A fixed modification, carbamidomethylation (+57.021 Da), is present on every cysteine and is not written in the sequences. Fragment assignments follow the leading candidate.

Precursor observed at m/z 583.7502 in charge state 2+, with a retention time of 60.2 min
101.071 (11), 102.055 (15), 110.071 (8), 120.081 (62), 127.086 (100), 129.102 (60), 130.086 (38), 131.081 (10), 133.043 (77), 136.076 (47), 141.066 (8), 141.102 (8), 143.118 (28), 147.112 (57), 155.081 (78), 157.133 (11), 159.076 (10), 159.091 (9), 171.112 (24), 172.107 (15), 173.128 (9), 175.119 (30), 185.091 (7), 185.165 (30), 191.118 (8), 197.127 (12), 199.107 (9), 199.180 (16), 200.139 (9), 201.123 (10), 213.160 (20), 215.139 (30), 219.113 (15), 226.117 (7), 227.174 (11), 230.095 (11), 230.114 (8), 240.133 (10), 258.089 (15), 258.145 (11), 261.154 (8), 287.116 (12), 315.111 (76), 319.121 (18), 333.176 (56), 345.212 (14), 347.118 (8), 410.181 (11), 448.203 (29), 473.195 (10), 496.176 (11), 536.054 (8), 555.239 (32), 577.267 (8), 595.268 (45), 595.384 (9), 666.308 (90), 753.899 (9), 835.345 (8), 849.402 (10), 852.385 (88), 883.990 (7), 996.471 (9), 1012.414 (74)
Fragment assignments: 102.055 imm. E, 120.081 imm. F, 127.086 a2, 129.102 y1-H2O, 130.086 y1-NH3, 133.043 imm. C(cam), 147.112 y1, 155.081 b2, 159.091 imm. W, 191.118 int. AF-CO, 219.113 int. AF, 230.095 int. PC-CO, 258.089 int. PC, 258.145 y2-H2O, 287.116 a3, 315.111 b3, 319.121 int. CW-CO, 333.176 y3, 347.118 int. CW, 448.203 y4, 555.239 y9++, 595.268 y5, 666.308 y6, 852.385 y7, 1012.414 y8
Peptide matches:
- GPCWAFDGEK (confidence 0.99)
Modified residues: only the fixed ones
Formula: C52H71N13O16S
Calculated monoisotopic mass: 1165.4862 Da
Precursor error: -0.3 ppm
Share of listed intensity explained: 67%
Bonds covered: 8 of 9
Measured neutral mass: 1165.486 Da
Stretches of unproven order: G8-E9

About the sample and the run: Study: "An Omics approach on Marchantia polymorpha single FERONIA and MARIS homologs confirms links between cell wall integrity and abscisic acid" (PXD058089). The sample derives from Marchantia polymorpha. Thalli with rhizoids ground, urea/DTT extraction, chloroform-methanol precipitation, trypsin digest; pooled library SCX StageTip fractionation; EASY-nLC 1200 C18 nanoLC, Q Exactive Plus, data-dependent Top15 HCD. Sample details: run type: fraction series; material: thallus with rhizoids; pooled conditions: Tak-1, Tak-2, Mpfer-1, Mpmri-1; extract: strong cation exchange fractionation; fraction: SCX fraction 7. The proteins underwent trypsin digestion. MS instrument: Q Exactive Plus | fragmentation: HCD.